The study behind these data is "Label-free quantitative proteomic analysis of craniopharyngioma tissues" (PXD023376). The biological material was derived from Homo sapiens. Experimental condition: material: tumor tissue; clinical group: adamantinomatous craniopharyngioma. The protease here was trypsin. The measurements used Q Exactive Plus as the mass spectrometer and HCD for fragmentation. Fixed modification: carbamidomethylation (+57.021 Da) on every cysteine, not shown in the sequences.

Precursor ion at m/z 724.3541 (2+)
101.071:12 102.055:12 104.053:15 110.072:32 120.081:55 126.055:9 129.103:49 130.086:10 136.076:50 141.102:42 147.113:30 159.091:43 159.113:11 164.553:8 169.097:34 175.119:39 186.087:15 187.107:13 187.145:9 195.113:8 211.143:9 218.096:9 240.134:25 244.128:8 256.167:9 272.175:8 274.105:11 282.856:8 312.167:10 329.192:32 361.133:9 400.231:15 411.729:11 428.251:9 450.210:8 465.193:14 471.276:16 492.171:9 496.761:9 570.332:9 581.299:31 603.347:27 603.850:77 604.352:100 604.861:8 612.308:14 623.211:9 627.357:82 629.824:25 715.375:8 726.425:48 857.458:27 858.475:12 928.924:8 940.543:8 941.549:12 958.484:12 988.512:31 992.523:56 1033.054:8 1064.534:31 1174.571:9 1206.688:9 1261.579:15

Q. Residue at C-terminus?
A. R = arginine.

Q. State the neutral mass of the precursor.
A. Subtract 1.00728 from the m/z and multiply the result by 2: 1446.694 Da.

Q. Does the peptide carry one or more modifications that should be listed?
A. No modification to report.

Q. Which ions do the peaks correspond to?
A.
- 175.119: y1
- 329.192: y3
- 400.231: y4
- 570.332: y6
- 627.357: y7
- 726.425: y8
- 857.458: y9
- 988.512: y10
- 1174.571: y12
- 187.107: b2
- 312.167: y3-NH3
- 169.097: b2-H2O
- 159.113: a2
- 274.105: int(SGE)
- 361.133: int(SSGE)
- 102.055: E immonium
- 104.053: M immonium

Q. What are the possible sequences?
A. VSSGEMMVGGLAPGR (confidence 0.99)

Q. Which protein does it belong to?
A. Glial fibrillary acidic protein (GFAP, P14136), residues 15 to 29.

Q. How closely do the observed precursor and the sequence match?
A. Computed m/z 724.3552, giving -1.6 ppm error.

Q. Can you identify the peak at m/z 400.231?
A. Ion y4 is the peak at m/z 400.231: the last 4 residues (APGR), charge 1+.